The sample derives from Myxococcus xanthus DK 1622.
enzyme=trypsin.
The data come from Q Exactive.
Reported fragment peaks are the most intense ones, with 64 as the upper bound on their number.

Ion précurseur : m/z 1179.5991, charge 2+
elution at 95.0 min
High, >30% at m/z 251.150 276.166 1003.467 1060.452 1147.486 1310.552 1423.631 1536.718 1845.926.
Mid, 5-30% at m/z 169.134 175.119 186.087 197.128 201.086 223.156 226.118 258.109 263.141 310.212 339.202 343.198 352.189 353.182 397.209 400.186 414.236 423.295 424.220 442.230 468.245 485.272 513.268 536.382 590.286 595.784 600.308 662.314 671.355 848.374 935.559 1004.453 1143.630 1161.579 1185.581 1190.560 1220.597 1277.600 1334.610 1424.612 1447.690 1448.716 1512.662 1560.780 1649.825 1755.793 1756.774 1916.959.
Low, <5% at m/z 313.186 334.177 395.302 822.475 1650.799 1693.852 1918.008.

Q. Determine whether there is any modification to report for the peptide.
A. None.

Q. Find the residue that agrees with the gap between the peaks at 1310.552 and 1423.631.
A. The gap amounts to 113.079; the matching residue is leucine or isoleucine (L/I) at residue mass 113.084.

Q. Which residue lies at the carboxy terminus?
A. R, arginine.

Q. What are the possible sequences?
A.
* AEGLAAPVLLLYSPDEEQADTR: high

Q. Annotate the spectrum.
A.
169.134 → internal PV-CO
175.119 → y1
197.128 → internal PV
201.086 → b2
258.109 → b3
276.166 → y2
310.212 → internal PVL
313.186 → internal GLAA
339.202 → internal AAPV
353.182 → b4-H2O
414.236 → a5
423.295 → internal PVLL
424.220 → b5-H2O
442.230 → b5
485.272 → a6
513.268 → b6
536.382 → internal PVLLL
590.286 → y5
822.475 → b9
848.374 → y7
935.559 → b10
1060.452 → y9
1147.486 → y10
1310.552 → y11
1423.631 → y12
1536.718 → y13
1845.926 → y16
1916.959 → y17

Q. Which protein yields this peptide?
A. Response regulator/GGDEF domain protein (MXAN_5340, Q1D1I3), residues 68 to 89.

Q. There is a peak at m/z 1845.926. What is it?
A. m/z 1845.926 corresponds to y16, i.e. the last 16 residues (PVLLLYSPDEEQADTR), charge 1+.

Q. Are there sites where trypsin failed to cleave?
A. No missed sites.